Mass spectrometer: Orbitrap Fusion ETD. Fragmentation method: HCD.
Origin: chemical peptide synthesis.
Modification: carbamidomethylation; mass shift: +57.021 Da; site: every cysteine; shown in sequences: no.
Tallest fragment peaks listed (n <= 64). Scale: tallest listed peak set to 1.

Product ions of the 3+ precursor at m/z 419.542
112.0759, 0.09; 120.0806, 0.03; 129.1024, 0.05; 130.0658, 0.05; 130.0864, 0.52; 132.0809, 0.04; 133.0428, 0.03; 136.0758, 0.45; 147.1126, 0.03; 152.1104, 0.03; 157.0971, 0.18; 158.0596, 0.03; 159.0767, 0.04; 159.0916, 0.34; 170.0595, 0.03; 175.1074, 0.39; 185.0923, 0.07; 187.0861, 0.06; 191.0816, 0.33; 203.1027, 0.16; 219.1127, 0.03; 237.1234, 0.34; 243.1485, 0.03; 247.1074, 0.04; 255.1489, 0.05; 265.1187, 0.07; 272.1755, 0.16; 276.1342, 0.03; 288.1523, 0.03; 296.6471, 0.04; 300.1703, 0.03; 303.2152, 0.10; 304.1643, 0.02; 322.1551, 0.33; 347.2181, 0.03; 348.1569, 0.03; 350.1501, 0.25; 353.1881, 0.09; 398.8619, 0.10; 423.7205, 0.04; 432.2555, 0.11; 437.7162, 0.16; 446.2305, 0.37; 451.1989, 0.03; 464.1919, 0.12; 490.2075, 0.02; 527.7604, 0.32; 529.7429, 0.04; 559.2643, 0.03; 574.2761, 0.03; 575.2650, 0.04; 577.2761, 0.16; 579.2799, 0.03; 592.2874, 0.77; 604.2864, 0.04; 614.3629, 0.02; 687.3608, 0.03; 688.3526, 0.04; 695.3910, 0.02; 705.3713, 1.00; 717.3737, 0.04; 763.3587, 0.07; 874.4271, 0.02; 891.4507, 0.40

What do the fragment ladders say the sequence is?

Given a precursor m/z of 419.542 and a charge of 3+, the neutral mass equals 1255.604 Da.

Beginning at water plus a proton (19.018), read the y ions from the C-terminus:
y1 147.1126: +128.0948 = K
y2 303.2152: +156.1026 = R
y3 432.2555: +129.0403 = E
y4 592.2874: +160.0319 = C(+57.02)
y5 705.3713: +113.0839 = L/I
y6 891.4507: +186.0794 = W
Gap between the last y ion and the whole peptide (MH+): 365.16 = a stretch that the mass alone does not identify

Combined: [365.16 Da]WLCERK. These steps give only the mass of each gap. Each L may be isoleucine.

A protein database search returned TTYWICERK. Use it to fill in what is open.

365.16 Da is TTY, whose residues add up to 365.159.
Its calculated mass is 1255.602 Da, and the precursor gives 1255.604.

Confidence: 99%
Peak identities: 129.1024 (y1-H2O) | 130.0864 (y1-NH3) | 133.0428 (imm. C(cam)) | 136.0758 (imm. Y) | 147.1126 (y1) | 152.1104 (y2(2+)) | 159.0916 (imm. W) | 175.1074 (a2) | 185.0923 (b2-H2O) | 203.1027 (b2) | 237.1234 (int TY-CO) | 247.1074 (int TY-H2O) | 265.1187 (int TY) | 272.1755 (int WI-CO) | 296.6471 (y4(2+)) | 300.1703 (int WI) | 303.2152 (y2) | 322.1551 (int YW-CO) | 348.1569 (b3-H2O) | 350.1501 (int YW) | 353.1881 (y5(2+)) | 432.2555 (y3) | 437.7162 (y6-NH3(2+)) | 446.2305 (y6(2+)) | 451.1989 (int TYW) | 527.7604 (y7(2+)) | 559.2643 (int ICER) | 574.2761 (y4-H2O) | 575.2650 (y4-NH3) | 592.2874 (y4) | 687.3608 (y5-H2O) | 705.3713 (y5) | 874.4271 (y6-NH3) | 891.4507 (y6)